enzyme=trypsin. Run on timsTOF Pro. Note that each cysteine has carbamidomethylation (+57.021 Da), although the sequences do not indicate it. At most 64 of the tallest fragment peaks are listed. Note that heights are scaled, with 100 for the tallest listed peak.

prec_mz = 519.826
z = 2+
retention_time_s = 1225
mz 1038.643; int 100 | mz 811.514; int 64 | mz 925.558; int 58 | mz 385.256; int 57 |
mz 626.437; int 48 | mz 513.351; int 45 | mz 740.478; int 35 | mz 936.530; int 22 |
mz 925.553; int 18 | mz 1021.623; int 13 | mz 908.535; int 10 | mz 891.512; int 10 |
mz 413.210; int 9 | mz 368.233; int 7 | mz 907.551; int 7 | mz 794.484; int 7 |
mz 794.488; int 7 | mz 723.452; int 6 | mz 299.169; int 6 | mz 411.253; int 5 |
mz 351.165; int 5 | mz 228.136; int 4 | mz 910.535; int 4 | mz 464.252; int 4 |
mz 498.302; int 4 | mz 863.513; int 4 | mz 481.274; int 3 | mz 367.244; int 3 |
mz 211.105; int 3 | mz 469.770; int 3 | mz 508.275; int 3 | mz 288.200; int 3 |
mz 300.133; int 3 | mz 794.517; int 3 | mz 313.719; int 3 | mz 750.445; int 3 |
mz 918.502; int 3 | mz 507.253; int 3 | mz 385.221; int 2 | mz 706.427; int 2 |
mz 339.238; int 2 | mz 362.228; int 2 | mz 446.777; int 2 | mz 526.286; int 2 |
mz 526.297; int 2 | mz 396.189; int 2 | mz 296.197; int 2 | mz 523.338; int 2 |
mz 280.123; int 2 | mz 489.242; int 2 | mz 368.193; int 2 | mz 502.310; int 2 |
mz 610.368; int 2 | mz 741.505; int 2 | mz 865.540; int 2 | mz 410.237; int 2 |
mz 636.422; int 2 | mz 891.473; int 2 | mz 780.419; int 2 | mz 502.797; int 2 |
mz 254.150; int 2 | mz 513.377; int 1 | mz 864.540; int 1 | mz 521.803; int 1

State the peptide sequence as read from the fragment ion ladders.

Converting the precursor at m/z 519.826 (2+) to neutral mass gives 1037.637 Da.

Series: y; read from: C-terminus; start: water plus a proton (19.018):
y2 288.200: +269.182 = a mass that would fit L/I + R
y3 385.256: +97.056 = P
y4 513.351: +128.095 = K
y5 626.437: +113.086 = L/I
y6 740.478: +114.041 = N
y7 811.514: +71.036 = A
y8 925.558: +114.044 = N
Remainder from the last y ion to MH+: 113.09 = L/I

b ladder from the N-terminus, baseline proton = 1.007:
b2 228.136: +227.129 = a mass that would fit A + R, or L/I + N, or Q + V
b3 299.169: +71.033 = A
b4 413.210: +114.041 = N
b5 526.297: +113.087 = L/I
b? 864.540: +338.243 = an unresolved gap
MH+ - H2O - last b ion: 156.09 = R

b 864.540 plus y 288.200 differs from the neutral mass plus two protons by 113.09 = L/I

For the matched peptide, LNANLKPLR, the calculated mass is 1037.635 Da. Caveat: nothing in these steps tells L from I.

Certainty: 0.99
Fragment assignments: 211.105 b2-NH3, 228.136 b2, 288.200 y2, 299.169 b3, 313.719 y5++, 339.238 internal-LKP, 362.228 y6-NH3++, 367.244 y3-H2O, 368.233 y3-NH3, 385.221 a4, 385.256 y3, 396.189 b4-NH3, 413.210 b4, 498.302 a5, 513.351 y4, 526.297 b5, 626.437 y5, 723.452 y6-NH3, 740.478 y6, 794.488 y7-NH3, 811.514 y7, 864.540 b8, 908.535 y8-NH3, 925.558 y8, 1038.643 precursor